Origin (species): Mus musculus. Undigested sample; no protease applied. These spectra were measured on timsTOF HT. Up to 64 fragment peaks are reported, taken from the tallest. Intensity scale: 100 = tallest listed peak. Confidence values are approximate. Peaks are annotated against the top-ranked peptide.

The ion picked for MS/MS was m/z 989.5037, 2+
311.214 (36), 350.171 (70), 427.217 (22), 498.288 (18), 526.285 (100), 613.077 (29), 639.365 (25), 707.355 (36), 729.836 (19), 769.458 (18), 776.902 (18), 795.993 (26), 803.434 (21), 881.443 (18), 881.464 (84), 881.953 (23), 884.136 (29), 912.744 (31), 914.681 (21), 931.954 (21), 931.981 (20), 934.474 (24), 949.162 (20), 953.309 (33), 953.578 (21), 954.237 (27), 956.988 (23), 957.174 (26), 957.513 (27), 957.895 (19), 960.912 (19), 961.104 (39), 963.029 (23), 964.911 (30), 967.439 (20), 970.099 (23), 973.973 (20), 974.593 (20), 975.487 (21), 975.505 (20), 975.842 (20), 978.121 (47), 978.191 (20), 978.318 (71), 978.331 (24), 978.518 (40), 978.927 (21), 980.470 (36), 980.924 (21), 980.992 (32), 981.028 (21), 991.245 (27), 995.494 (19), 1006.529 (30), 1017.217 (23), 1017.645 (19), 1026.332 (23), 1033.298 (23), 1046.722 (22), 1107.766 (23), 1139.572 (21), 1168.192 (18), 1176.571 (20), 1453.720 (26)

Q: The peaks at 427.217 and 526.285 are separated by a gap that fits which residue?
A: The gap is 99.068, which matches valine (V), residue mass 99.068.

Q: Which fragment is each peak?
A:
350.171 y3+
934.474 y8+
1176.571 y10+
881.464 y15++
427.217 b4+
526.285 b5+
639.365 b6+
498.288 a5+
980.992 precursor-NH3++

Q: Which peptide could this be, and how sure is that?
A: SEPLVLYNQNLSNRPSF
Certainty: very strong, 99%

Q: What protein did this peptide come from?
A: Myozenin-1 (Myoz1, Q9JK37), residues 249 to 265.

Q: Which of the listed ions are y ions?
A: y3, y8, y10 and y15.

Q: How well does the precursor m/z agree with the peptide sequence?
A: The mass error is -1.4 ppm, as the calculated m/z is 989.5051.

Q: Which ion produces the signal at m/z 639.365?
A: At m/z 639.365 the ion is b6+, which denotes the first 6 residues (SEPLVL), charge 1+.